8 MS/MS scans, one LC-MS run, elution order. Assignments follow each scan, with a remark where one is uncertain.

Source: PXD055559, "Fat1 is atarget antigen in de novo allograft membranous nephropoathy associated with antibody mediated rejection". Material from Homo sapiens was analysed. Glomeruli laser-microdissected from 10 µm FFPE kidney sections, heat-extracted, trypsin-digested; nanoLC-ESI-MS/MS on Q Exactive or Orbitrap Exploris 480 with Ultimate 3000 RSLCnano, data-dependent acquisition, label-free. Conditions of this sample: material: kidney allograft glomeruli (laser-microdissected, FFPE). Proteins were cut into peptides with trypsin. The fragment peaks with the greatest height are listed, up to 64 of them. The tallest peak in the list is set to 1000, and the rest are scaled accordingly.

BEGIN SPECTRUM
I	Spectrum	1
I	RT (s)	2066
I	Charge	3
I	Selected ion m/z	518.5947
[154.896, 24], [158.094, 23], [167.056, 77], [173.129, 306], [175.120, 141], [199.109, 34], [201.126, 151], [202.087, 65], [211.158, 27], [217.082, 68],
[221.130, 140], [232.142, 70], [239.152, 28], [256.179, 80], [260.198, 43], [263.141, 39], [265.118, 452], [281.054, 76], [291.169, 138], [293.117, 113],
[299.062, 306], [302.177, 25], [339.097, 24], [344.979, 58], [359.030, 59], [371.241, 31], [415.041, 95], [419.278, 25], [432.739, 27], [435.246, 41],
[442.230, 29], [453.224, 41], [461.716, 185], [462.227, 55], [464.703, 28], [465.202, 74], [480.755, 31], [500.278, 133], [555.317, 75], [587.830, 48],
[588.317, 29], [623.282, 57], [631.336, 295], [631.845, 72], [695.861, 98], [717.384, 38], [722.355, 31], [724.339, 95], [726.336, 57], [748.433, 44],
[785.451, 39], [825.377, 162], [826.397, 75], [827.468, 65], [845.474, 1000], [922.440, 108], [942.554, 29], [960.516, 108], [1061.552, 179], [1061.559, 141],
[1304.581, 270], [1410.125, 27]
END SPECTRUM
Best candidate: YESLTDPSK[Methyl]LDSGK [0.75] / YESLTDPSKLD[Methyl]SGK [0.10]
Same sequence; the site is what is uncertain.
Peak annotations, assuming the first: 845.474 (y8) | 265.118 (a2) | 631.336 (y12(2+)) | 1061.552 (y10) | 291.169 (y3) | 293.117 (b2) | 960.516 (y9) | 695.861 (y13(2+)) | 555.317 (int PSK[Methyl]LD) | 827.468 (y8-H2O) | 587.830 (y11(2+)) | 748.433 (y7) | 480.755 (y9(2+)) | 442.230 (int DPSK[Methyl])

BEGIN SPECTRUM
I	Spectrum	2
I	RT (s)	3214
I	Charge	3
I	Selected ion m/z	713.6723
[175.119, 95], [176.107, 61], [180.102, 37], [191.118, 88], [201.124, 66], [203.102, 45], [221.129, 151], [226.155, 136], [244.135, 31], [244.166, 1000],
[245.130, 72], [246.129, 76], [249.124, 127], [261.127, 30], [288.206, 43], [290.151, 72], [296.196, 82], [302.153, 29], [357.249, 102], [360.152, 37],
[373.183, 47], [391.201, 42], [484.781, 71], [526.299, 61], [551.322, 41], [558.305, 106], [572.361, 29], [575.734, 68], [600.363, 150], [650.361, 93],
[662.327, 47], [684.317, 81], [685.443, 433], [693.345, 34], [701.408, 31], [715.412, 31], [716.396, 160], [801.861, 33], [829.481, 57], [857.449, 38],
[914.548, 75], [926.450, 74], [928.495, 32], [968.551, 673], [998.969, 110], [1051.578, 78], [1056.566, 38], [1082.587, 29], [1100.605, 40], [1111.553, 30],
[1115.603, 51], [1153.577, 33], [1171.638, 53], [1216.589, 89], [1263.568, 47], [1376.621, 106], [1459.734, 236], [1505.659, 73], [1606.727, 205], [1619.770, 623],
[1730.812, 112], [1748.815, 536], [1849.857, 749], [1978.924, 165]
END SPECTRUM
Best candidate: AAFTEC[Carbamidomethyl]C[Carbamidomethyl]QAADK[Methyl]AAC[Carbamidomethyl]LLPK [0.85]
Peak annotations: 244.166 (y2) | 1849.857 (y16) | 1619.770 (y14) | 1748.815 (y15) | 1459.734 (y13) | 1978.924 (y17-H2O) | 221.129 (int FT-CO) | 226.155 (y2-H2O) | 249.124 (int FT) | 1730.812 (y15-H2O) | 998.969 (y17(2+)) | 357.249 (y3) | 650.361 (y12(2+)) | 914.548 (y8) | 290.151 (b3) | 1171.638 (y11) | 373.183 (b4-H2O) | 391.201 (b4) | 1100.605 (y10) | 701.408 (y6) | 1082.587 (y10-H2O)

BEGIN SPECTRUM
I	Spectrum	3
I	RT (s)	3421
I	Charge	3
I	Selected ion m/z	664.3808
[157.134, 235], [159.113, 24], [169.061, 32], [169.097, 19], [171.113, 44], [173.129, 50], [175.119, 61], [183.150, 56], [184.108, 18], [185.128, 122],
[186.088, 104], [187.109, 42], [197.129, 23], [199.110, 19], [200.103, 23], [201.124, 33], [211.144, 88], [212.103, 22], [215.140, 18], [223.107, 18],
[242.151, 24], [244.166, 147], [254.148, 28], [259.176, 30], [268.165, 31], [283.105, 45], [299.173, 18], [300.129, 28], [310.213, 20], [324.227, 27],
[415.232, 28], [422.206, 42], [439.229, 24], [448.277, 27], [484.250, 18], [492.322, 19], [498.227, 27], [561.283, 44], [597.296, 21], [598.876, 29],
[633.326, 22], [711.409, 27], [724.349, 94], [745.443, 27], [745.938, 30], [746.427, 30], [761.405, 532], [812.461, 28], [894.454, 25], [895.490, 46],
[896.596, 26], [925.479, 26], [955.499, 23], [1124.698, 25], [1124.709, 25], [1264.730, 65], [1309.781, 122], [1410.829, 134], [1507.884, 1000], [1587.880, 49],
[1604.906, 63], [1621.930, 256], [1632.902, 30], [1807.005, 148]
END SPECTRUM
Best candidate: ALGQNPTNAEVLK[Dimethyl]VLGNPK [0.85]
Peak annotations: 1507.884 (y14) | 1621.930 (y15) | 157.134 (a2) | 1807.005 (y17) | 244.166 (y2) | 1410.829 (y13) | 1309.781 (y12) | 185.128 (b2) | 186.088 (int GQ) | 1604.906 (y15-NH3) | 895.490 (y17-NH3(2+)) | 171.113 (int LG) | 745.938 (y14-NH3(2+)) | 300.129 (int GQN) | 415.232 (y4) | 745.443 (y14-H2O(2+)) | 896.596 (y8) | 1124.709 (y10) | 242.151 (b3) | 212.103 (int NP) | 199.110 (int PT) | 484.250 (b5) | 184.108 (int NP-CO) | 299.173 (int LGQ)

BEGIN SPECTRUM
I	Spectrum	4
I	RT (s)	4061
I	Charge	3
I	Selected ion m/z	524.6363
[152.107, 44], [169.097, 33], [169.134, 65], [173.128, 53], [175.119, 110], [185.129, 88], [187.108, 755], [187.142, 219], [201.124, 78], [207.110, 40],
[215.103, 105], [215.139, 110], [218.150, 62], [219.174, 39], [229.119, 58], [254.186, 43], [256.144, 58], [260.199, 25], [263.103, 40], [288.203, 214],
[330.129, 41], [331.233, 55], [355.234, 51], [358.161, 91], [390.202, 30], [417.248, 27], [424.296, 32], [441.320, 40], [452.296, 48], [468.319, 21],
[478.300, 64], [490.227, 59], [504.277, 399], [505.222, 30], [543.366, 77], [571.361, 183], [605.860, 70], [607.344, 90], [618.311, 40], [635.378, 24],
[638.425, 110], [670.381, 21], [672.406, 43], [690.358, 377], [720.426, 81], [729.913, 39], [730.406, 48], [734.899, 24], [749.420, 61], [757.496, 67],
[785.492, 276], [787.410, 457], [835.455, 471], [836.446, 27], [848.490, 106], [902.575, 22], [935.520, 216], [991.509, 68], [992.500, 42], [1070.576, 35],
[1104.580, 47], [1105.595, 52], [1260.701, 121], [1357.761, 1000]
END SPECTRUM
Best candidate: LTPK[Dimethyl]IGFPWSEIR [0.90]
Peak annotations: 1357.761 (y11) | 787.410 (y6) | 504.277 (y4) | 690.358 (y5) | 785.492 (b7) | 187.142 (a2) | 288.203 (y2) | 571.361 (int PK[Dimethyl]IGF) | 1260.701 (y10) | 215.139 (b2) | 638.425 (b6) | 175.119 (y1) | 991.509 (y8) | 757.496 (a7) | 355.234 (int TPK[Dimethyl]) | 1104.580 (y9) | 254.186 (int PK[Dimethyl]) | 729.913 (y12(2+)) | 417.248 (y3) | 670.381 (y11-H2O(2+)) | 468.319 (b4)

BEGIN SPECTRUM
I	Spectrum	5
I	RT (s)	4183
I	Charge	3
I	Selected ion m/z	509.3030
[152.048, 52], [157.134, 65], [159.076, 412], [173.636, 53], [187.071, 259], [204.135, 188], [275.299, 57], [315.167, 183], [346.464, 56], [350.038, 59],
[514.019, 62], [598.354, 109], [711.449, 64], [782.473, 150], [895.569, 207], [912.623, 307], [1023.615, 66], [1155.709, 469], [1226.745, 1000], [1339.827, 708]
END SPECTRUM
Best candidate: GELANEVK[Dimethyl]VLLQGK [0.35]
Peak annotations: 1226.745 (y11) | 1339.827 (y12) | 1155.709 (y10) | 159.076 (a2) | 912.623 (y8) | 187.071 (b2) | 204.135 (y2) | 315.167 (y3-NH3)

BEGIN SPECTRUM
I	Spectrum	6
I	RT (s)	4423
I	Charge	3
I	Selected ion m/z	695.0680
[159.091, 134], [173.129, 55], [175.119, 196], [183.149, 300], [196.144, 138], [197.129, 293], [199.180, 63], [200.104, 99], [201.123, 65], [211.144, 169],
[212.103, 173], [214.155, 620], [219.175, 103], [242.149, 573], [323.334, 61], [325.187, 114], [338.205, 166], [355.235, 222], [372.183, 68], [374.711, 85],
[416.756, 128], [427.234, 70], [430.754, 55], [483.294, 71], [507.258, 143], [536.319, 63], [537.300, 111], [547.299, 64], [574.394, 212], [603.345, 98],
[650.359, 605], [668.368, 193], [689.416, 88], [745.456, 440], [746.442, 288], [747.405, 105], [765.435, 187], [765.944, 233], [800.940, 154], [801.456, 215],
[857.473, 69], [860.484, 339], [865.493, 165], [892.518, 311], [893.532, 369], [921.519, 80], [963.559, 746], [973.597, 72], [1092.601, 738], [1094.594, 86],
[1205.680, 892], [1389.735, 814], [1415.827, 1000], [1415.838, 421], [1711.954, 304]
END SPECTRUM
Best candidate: QLLQANPILEAFGNAK[Dimethyl]TVK [0.75] / QLLQANPILEAFGNAKTVK[Dimethyl] [0.10]
Same sequence; the site is what is uncertain.
Peak annotations, assuming the first: 1415.827 (y13) | 1205.680 (y11) | 963.559 (y9) | 1092.601 (y10) | 214.155 (a2) | 650.359 (b6-H2O) | 242.149 (b2) | 745.456 (y7) | 860.484 (b8-H2O) | 892.518 (y8) | 1711.954 (y16-NH3) | 183.149 (int PI-CO) | 355.235 (b3) | 574.394 (y5) | 668.368 (b6) | 765.435 (b7) | 212.103 (int NP) | 211.144 (int PI) | 338.205 (b3-NH3) | 325.187 (int NPI) | 537.300 (b5-NH3) | 747.405 (b7-H2O) | 200.104 (int QA) | 603.345 (y11(2+)) | 921.519 (y17(2+)) | 973.597 (b9-H2O) | 483.294 (b4) | 201.123 (int TV) | 536.319 (b5-H2O) | 173.129 (int TV-CO)

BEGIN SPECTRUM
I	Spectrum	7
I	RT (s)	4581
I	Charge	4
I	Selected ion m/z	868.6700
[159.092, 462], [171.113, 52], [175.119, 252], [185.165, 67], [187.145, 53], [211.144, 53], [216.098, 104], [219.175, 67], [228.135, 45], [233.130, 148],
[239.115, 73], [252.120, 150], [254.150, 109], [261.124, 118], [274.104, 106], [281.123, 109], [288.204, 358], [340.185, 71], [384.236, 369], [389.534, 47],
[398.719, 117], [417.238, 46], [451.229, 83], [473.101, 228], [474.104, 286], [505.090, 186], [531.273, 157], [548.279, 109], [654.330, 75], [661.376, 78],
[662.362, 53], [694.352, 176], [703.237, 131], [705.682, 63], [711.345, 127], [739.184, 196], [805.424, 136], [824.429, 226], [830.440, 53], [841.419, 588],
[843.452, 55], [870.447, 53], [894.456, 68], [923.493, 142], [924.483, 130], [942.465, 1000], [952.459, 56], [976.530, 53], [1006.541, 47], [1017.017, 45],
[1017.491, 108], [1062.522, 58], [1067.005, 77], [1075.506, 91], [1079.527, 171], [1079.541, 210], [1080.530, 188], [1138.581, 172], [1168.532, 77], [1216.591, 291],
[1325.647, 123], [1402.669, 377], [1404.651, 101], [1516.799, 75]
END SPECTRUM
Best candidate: no reliable match

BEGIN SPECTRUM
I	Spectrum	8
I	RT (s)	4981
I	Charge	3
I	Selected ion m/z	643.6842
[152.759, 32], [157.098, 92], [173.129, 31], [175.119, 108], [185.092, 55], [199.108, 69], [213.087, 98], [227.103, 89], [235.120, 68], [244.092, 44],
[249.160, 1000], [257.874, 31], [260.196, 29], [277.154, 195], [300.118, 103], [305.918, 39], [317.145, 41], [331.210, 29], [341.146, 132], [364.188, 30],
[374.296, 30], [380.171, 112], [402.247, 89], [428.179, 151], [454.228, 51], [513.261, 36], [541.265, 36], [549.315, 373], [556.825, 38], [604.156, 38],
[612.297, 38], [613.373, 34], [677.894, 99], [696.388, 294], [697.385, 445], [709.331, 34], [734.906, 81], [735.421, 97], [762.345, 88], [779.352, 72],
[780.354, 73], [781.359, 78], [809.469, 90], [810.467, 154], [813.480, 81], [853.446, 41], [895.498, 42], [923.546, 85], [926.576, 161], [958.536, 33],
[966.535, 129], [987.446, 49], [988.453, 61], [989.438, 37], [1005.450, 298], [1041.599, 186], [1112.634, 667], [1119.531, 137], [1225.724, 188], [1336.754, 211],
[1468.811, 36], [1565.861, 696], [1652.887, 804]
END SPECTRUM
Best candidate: YISPDQLADLYK[Dimethyl]SFIK [0.85]
Peak annotations: 249.160 (a2) | 1652.887 (y14) | 1565.861 (y13) | 1112.634 (y9) | 1336.754 (y11-NH3) | 277.154 (b2) | 1225.724 (y10) | 1041.599 (y8) | 926.576 (y7) | 428.179 (int SPDQ) | 341.146 (int PDQ) | 300.118 (int SPD) | 213.087 (int PD) | 157.098 (int SP-CO) | 734.906 (y12(2+)) | 813.480 (y6) | 185.092 (int SP) | 454.228 (int PDQL) | 244.092 (int DQ) | 556.825 (y9(2+)) | 1468.811 (y12) | 613.373 (y10(2+)) | 364.188 (b3) | 260.196 (y2)